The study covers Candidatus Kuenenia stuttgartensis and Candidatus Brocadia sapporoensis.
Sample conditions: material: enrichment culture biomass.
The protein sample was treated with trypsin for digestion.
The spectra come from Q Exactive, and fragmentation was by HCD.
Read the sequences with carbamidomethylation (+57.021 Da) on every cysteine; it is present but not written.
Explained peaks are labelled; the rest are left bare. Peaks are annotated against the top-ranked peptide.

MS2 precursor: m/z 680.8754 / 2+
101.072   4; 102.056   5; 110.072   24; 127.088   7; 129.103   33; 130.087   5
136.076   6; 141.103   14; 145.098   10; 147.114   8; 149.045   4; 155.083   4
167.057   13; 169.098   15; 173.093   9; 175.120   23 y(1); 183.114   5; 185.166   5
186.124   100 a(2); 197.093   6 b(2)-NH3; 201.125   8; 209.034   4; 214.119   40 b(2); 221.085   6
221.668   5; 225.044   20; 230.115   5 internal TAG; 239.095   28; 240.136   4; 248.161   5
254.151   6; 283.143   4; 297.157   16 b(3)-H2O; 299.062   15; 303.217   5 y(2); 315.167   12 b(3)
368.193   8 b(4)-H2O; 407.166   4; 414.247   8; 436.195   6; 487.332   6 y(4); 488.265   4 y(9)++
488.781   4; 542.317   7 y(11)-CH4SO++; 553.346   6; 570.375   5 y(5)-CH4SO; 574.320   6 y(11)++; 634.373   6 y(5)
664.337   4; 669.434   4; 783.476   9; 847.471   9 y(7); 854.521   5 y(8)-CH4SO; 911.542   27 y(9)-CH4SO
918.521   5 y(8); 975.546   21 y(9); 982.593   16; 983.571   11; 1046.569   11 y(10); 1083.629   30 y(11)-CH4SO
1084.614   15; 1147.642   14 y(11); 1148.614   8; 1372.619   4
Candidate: NVTAGANVM(+15.99)ALKR
Chance of being right: 99%
Lower-ranked matches: none found
Mods: oxidation on M9 | Theoretical neutral mass: 1359.7293 Da | Matched intensity: 50% | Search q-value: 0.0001 | Precursor neutral mass: 1359.736 Da | Order not fixed by the main ion series: N1-V2, N7-V8, A10-L11